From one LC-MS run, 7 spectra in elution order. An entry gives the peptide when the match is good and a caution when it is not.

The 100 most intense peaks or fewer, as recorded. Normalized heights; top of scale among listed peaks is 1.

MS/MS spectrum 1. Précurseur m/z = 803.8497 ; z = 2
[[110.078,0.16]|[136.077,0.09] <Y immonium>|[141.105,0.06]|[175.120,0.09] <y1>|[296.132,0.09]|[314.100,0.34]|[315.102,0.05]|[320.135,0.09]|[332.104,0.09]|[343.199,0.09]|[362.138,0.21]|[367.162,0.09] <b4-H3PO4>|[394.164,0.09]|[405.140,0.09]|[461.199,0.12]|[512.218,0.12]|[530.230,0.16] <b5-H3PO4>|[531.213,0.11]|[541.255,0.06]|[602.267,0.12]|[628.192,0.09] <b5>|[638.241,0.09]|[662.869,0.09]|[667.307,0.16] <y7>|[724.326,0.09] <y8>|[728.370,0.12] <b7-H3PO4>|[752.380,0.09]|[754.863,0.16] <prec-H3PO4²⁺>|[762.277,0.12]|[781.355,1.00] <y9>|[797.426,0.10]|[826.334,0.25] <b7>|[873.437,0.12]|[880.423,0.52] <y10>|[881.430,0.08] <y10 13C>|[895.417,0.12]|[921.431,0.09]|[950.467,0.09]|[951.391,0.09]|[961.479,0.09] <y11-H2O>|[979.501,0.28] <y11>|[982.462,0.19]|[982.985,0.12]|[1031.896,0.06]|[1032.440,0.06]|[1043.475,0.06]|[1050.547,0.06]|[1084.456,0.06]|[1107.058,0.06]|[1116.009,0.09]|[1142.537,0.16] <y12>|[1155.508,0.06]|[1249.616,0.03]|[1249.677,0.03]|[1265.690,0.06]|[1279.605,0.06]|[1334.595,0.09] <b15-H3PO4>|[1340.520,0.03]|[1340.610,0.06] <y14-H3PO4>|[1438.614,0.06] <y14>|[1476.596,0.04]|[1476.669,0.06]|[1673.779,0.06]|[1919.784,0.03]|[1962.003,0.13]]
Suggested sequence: APS(ph)EYVVGGGGTGGYR
Match confidence: 0.99
Mods: phosphorylation on S3 | Monoisotopic mass: 1605.6825 Da | Precursor error: +1.5 ppm | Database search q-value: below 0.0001

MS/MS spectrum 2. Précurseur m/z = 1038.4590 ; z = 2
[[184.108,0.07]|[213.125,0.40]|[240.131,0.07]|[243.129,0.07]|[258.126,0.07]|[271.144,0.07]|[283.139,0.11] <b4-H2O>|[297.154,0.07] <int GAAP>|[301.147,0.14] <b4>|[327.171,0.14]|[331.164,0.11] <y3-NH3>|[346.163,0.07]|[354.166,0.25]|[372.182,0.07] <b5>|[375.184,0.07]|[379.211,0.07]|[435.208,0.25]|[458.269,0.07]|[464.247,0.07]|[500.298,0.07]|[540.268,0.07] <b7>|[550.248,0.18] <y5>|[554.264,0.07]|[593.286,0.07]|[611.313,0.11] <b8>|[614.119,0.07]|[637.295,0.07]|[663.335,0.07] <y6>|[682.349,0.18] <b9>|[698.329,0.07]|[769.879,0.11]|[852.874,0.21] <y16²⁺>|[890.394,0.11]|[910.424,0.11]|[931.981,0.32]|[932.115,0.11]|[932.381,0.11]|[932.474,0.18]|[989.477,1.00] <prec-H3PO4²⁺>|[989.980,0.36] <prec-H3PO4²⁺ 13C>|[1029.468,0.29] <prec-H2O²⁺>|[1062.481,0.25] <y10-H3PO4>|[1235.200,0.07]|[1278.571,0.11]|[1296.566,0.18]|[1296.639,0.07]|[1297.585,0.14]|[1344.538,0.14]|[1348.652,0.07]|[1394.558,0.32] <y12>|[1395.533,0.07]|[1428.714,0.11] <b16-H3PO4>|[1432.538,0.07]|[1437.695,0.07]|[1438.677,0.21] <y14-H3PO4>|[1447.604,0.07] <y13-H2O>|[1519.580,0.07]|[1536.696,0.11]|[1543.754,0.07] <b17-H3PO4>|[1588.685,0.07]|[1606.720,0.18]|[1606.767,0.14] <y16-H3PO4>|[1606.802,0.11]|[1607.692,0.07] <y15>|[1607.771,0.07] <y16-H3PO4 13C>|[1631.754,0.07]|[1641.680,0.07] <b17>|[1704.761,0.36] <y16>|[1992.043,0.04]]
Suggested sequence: TAGAAPAAAPHS(ph)WGSLDSNSK
Match confidence: 0.70
Alternatives: TAGAAPAAAPHSWGS(ph)LDSNSK - 0.30
The doubt is over which residue is modified.

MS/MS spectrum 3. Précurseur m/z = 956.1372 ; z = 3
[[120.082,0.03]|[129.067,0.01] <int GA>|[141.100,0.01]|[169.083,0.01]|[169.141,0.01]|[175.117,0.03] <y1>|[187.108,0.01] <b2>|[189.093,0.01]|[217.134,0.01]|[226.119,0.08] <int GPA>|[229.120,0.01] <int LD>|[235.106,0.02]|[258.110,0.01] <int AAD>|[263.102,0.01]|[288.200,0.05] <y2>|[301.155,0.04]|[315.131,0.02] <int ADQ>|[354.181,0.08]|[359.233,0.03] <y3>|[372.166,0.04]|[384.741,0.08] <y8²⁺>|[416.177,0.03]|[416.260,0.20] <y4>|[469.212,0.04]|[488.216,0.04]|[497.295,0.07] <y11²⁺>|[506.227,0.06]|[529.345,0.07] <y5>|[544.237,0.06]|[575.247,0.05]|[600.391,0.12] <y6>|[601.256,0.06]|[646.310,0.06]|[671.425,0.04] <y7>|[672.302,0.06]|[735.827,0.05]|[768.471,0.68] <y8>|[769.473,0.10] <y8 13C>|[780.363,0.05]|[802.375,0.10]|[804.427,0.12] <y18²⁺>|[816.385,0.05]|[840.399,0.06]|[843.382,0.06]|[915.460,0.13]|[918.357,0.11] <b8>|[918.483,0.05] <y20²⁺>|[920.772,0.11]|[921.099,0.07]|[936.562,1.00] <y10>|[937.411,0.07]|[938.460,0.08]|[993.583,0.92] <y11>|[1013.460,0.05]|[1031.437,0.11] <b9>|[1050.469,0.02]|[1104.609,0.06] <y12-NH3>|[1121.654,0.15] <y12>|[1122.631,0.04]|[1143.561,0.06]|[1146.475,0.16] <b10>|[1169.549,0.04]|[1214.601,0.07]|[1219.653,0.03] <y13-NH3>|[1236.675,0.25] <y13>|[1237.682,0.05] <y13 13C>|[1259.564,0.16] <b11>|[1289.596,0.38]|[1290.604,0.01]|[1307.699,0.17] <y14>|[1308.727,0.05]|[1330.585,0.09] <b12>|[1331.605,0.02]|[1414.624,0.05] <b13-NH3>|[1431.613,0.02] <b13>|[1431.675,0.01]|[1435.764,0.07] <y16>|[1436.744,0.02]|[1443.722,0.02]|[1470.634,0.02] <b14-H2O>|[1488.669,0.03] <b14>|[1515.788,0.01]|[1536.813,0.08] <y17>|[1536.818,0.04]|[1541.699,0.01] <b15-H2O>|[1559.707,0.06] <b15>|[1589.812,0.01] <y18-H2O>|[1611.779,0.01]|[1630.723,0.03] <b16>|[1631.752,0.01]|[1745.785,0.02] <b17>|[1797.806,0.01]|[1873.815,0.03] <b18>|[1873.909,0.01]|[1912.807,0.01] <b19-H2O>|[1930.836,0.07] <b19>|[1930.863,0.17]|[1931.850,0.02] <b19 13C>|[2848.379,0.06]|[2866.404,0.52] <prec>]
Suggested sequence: VSSSY(ph)SNLLDLATGAADQGPAPAALGALR
Match confidence: 0.95
Mods: phosphorylation on Y5 | Monoisotopic mass: 2865.3910 Da | Precursor error: -0.4 ppm

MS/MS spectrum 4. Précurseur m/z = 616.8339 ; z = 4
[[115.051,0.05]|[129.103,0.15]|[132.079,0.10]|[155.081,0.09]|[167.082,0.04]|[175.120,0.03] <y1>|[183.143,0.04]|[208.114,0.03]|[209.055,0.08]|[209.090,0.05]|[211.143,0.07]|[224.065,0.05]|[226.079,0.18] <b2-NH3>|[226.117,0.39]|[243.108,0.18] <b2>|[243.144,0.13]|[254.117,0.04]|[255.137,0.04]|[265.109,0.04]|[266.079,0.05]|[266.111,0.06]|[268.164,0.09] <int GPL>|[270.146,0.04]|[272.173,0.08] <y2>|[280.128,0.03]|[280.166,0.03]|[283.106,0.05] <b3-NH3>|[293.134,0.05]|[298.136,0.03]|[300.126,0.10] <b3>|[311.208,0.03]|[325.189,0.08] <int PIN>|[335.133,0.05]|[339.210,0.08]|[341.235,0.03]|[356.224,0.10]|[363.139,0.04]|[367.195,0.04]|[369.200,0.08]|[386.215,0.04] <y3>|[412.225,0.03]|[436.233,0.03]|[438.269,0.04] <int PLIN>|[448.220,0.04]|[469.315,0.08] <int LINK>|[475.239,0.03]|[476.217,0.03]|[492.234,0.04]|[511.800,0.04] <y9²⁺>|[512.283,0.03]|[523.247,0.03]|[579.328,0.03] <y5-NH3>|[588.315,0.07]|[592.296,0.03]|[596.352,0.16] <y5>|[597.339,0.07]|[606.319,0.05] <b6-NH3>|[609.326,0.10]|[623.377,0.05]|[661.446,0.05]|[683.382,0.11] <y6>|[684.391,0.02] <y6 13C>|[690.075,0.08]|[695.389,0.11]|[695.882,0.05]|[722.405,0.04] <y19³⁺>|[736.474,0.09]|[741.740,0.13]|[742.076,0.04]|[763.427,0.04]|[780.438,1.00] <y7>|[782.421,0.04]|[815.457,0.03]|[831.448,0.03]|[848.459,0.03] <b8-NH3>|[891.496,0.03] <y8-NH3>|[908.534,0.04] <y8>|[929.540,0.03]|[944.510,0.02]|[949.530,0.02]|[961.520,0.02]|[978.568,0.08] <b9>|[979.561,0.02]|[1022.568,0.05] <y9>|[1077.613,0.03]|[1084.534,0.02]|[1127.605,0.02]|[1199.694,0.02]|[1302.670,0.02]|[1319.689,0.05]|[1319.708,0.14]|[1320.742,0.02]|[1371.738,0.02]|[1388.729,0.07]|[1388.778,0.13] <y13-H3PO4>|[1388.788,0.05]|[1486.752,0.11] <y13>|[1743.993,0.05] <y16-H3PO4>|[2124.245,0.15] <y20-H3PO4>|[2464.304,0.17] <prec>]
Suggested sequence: NQGPLINKIPS(ph)SINKPSPINPR
Match confidence: 0.50
Alternatives: NQGPLINKIPSS(ph)INKPSPINPR - 0.45
The doubt is over which residue is modified.

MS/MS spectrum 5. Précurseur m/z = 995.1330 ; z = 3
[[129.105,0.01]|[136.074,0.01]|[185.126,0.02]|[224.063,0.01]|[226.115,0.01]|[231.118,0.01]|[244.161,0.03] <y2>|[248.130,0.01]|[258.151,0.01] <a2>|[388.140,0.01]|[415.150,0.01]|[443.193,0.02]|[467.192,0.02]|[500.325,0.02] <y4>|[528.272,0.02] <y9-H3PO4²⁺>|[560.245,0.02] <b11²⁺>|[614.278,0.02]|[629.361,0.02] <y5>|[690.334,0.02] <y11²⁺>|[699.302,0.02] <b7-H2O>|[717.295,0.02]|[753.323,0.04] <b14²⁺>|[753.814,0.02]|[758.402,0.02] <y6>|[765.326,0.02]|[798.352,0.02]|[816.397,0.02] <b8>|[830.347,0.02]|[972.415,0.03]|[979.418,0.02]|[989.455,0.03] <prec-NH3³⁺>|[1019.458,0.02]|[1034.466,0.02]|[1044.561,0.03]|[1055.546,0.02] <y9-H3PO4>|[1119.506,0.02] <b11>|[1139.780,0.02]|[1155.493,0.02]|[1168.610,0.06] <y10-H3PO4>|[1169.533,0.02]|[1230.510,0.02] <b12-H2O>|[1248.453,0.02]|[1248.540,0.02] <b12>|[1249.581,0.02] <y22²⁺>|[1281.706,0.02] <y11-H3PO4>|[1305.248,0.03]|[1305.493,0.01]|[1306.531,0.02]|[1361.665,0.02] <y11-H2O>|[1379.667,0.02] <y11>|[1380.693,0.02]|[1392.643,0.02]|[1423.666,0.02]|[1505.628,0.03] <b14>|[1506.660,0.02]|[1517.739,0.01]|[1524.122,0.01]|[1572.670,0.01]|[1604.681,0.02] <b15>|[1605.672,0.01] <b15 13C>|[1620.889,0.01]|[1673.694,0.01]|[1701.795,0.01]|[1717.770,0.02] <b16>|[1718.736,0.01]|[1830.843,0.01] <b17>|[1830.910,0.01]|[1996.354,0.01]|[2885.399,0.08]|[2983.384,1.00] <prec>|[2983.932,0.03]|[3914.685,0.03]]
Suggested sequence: REEASGSVSSEEQEVILS(ph)EVEEQKPK
Match confidence: 0.90
Mods: phosphorylation on S18 | Monoisotopic mass: 2982.3707 Da | Precursor error: +2.2 ppm | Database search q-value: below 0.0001

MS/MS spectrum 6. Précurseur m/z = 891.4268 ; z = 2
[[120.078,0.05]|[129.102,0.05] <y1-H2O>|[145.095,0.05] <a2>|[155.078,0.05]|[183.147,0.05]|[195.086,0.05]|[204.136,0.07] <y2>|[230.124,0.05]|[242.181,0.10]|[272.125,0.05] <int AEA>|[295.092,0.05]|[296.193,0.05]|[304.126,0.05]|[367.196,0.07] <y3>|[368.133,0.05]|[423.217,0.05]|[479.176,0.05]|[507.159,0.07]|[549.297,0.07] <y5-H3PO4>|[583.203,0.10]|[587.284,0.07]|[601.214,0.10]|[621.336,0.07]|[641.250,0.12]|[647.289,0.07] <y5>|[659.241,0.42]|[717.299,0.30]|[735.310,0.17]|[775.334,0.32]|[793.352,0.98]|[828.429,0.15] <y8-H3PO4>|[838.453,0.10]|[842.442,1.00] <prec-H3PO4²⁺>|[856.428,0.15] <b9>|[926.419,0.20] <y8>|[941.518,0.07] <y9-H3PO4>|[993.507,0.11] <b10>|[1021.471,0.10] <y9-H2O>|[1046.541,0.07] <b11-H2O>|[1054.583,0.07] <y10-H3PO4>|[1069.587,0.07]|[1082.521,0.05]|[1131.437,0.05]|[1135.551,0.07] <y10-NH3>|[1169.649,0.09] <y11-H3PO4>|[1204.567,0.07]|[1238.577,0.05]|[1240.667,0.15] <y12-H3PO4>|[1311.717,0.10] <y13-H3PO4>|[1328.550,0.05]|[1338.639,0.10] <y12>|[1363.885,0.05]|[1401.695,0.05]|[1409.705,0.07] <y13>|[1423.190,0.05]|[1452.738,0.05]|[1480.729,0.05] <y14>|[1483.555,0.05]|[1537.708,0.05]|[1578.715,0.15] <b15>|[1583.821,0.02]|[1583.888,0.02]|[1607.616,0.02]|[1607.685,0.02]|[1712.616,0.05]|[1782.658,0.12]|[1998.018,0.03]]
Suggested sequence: TAEAAADLLHAAS(ph)LYGK
Match confidence: 0.99
Mods: phosphorylation on S13 | Monoisotopic mass: 1780.8397 Da | Precursor error: -0.4 ppm | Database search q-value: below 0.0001

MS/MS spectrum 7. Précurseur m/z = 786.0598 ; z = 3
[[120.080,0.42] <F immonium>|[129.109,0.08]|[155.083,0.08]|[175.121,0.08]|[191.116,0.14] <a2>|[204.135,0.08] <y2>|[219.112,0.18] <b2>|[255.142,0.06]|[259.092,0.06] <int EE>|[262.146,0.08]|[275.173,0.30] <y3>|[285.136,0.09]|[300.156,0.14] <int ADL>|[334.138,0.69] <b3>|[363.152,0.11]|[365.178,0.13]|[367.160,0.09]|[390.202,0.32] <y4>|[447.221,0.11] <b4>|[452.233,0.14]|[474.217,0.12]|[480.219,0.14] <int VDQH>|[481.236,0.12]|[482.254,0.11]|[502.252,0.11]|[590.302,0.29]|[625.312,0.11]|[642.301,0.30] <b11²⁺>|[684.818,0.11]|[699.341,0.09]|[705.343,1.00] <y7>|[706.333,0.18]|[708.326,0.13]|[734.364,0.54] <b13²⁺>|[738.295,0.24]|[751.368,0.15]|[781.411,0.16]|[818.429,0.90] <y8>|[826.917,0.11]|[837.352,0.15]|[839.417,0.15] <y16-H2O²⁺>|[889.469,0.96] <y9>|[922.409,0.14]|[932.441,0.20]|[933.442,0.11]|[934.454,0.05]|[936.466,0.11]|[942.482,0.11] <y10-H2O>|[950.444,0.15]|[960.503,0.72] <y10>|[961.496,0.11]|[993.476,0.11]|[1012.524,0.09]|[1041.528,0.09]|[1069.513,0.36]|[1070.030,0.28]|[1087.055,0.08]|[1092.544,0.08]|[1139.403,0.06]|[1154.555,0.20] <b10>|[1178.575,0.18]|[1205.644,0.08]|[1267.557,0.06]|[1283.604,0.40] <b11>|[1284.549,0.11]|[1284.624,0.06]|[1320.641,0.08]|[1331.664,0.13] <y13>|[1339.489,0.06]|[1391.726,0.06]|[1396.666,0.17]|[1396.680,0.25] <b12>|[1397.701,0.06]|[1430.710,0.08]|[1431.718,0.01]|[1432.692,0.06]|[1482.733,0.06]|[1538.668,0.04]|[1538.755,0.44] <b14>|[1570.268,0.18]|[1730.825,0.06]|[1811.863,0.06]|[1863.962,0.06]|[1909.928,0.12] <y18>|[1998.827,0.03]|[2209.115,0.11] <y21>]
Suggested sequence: FADLVDQHVEELAALDTVDAGK
Match confidence: 0.99
Mods: none | Monoisotopic mass: 2355.1594 Da | Precursor error: -0.8 ppm | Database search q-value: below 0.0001

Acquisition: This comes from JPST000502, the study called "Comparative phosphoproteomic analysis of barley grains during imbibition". Recorded for this sample: organism: Hordeum vulgare; strain: Golden Promise; material: embryo; extract: phosphopeptide enrichment (HAMMOC, titania). Cleavage enzyme: trypsin. Instrument for these spectra: TripleTOF 5600.